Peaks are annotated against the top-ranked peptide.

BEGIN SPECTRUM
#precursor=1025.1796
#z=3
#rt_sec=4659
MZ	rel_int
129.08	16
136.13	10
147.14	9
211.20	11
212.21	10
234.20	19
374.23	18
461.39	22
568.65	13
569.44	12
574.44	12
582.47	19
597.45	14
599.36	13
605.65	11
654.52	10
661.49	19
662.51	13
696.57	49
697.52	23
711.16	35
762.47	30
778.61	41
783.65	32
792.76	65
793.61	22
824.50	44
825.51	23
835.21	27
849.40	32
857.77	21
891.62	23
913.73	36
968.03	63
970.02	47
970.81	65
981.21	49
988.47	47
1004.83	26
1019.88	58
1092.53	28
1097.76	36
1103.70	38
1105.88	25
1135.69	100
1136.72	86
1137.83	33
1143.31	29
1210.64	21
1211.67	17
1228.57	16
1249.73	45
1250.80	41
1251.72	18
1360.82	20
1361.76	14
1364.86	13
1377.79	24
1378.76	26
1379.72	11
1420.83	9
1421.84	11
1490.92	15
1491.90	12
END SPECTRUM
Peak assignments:
m/z 1135.69: y10
m/z 1136.72: y10 iso1
m/z 792.76: b14++
m/z 970.02: b17++
m/z 988.47: y26+++
m/z 1249.73: y11
m/z 824.50: b7
m/z 711.16: b13++
m/z 849.40: b15++
m/z 783.65: b14-H2O++
m/z 762.47: y7
m/z 1092.53: b19++
m/z 1378.76: y12 iso1
m/z 1377.79: y12
m/z 825.51: b7 iso1
m/z 891.62: y8
m/z 461.39: y4
m/z 1210.64: b11
m/z 1360.82: y12-NH3
m/z 582.47: b5
m/z 234.20: y2
m/z 661.49: y6
m/z 1211.67: b11 iso1
m/z 129.08: y1-H2O
m/z 1490.92: y13
m/z 1361.76: y12-NH3 iso1
m/z 568.65: y10++
m/z 574.44: y5
m/z 1491.90: y13 iso1
m/z 136.13: immonium Y
m/z 654.52: b12++
m/z 147.14: y1
m/z 1420.83: b13 or b25++
Leading candidate: [-17.0265]-QGREQNKPDSSPLYIQNPFETSLNISK
Probability correct: 99%
Modifications: cyclisation to pyroglutamate on the N-terminus | Precursor mass error: +0.6 ppm | Explained intensity: 53% | Bonds covered: 17 of 26 | Protein: Poly(A) RNA polymerase, mitochondrial (MTPAP, Q9NVV4) | Taxon: Homo sapiens | Measured neutral mass: 3072.517 Da

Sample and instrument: The sample is from Homo sapiens. Recorded for this sample: strain: HEK293T; material: cells; extract: GFP-Trap immunoprecipitate, on-bead tryptic digest. Digestion enzyme: trypsin. Instrument: Orbitrap Fusion, HCD. Low-resolution MS/MS; allow 0.5 m/z on fragment masses.